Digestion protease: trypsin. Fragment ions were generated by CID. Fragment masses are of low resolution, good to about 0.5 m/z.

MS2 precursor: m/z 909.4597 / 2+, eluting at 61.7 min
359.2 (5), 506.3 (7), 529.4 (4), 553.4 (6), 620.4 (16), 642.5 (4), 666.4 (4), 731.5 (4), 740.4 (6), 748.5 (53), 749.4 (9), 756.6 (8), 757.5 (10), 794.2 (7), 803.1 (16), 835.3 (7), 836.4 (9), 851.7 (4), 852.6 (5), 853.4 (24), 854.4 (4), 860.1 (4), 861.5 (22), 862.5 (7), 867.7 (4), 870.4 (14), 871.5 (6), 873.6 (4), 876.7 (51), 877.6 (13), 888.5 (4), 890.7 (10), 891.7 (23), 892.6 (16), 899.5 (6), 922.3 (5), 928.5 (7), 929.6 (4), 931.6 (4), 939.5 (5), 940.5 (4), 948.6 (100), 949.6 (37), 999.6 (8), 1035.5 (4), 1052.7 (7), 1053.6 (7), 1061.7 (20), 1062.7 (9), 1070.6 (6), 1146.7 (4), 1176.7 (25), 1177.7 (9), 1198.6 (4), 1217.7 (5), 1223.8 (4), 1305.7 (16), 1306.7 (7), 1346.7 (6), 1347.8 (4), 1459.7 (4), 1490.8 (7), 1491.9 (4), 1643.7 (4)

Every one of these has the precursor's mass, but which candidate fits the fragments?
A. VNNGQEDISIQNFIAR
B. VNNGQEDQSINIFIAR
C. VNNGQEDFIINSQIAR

A, sequence VNNGQEDISIQNFIAR. For the b and y ions, the match counts are 19 for A, 12 for B and 11 for C.

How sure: near certain, 99%
Interpreted peaks: 948.6 = y8; 748.5 = y6; 949.6 = y8 13C; 1176.7 = y10; 853.4 = b8-NH3; 861.5 = y7; 1061.7 = y9; 620.4 = y5; 1305.7 = y11; 803.1 = y14(2+); 870.4 = b8; 757.5 = b7; 749.4 = y6 13C; 1177.7 = y10 13C; 1062.7 = y9 13C; 506.3 = y4; 1306.7 = y11 13C; 1053.6 = b10-NH3; 862.5 = y7 13C; 1490.8 = y13; 871.5 = b8 13C; 1070.6 = b10; 740.4 = b7-NH3; 359.2 = y3; 939.5 = b9-H2O; 931.6 = y8-NH3; 1198.6 = b11; 1459.7 = b13; 1491.9 = y13 13C; 860.1 = y15(2+); 854.4 = b8-NH3 13C; 731.5 = y6-NH3